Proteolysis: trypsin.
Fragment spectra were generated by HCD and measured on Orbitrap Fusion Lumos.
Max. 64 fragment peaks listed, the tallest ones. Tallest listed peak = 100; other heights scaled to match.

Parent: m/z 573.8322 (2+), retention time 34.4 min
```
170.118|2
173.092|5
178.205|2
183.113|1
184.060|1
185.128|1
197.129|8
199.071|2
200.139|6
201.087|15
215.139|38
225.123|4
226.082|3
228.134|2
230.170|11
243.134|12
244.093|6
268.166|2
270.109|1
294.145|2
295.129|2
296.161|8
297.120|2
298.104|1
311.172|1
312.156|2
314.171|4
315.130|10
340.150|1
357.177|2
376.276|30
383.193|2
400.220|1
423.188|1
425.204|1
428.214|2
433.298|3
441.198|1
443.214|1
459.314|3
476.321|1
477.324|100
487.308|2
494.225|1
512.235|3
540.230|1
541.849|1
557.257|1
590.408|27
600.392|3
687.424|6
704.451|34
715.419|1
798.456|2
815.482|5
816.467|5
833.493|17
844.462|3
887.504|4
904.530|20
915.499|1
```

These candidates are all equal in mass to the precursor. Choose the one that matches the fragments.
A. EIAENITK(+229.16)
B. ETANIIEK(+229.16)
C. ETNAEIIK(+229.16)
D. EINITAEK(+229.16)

It's A: EIAENITK(+229.16). Matches (b and y ions) = 10 for A, 1 for B, 1 for C and 4 for D.

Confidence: secure, 99%
Peak assignments: 376.276 -> y1; 477.324 -> y2; 590.408 -> y3; 704.451 -> y4; 833.493 -> y5; 904.530 -> y6; 243.134 -> b2; 314.171 -> b3; 443.214 -> b4; 557.257 -> b5; 459.314 -> y2-H2O; 687.424 -> y4-NH3; 815.482 -> y5-H2O; 816.467 -> y5-NH3; 887.504 -> y6-NH3; 225.123 -> b2-H2O; 296.161 -> b3-H2O; 425.204 -> b4-H2O; 540.230 -> b5-NH3; 215.139 -> a2; 173.092 -> internal AE-CO; 185.128 -> internal IA; 200.139 -> internal NI-CO; 201.087 -> internal AE; 226.082 -> internal EN-H2O; 228.134 -> internal NI; 244.093 -> internal EN; 297.120 -> internal AEN-H2O; 315.130 -> internal AEN; 357.177 -> internal ENI; 428.214 -> internal IAEN; 230.170 -> intact tag